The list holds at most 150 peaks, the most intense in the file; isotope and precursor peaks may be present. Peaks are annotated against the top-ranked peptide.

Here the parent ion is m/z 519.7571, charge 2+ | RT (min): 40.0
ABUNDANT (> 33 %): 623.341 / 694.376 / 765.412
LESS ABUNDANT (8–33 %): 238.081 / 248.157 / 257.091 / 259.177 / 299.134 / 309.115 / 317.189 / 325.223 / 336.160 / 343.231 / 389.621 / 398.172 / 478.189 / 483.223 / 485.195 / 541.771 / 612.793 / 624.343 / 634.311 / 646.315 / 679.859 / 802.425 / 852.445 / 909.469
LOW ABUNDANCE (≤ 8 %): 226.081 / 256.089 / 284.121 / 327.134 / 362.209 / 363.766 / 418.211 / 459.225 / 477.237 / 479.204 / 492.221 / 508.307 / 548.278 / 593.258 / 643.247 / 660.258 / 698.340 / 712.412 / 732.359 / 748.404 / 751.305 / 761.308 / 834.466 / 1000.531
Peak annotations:
| m/z | ion |
|---|---|
| 248.157 | y2 |
| 508.307 | y4 |
| 623.341 | y5 |
| 694.376 | y6 |
| 765.412 | y7 |
| 852.445 | y8 |
| 909.469 | y9 |
| 343.231 | y3-H2O |
| 418.211 | y8-NH3++ |
| 256.089 | b3-H2O |
| 327.134 | b4-H2O |
| 398.172 | b5-H2O |
| 660.258 | b7-H2O |
| 362.209 | internal FLT |
| 477.237 | internal DFLT |
| 624.343 | y5 13C |
Peptide call: EGSAADFLTK [99%]
Mods: none | Elemental formula: C45H71N11O17 | Calculated mass: 1037.5029 Da | Mass error: -3.2 ppm | Share of listed intensity explained: 53% | Bonds covered: 7 of 9 | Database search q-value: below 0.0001 | Stretches of unproven order: F7-L8, T9-K10

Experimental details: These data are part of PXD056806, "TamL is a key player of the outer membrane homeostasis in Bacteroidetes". Source organism: Flavobacterium johnsoniae. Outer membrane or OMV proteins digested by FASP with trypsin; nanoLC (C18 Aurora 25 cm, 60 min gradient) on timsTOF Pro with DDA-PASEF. Experimental condition: medium: CYE medium. Proteins were cut into peptides with trypsin. The spectra were recorded on timsTOF Pro.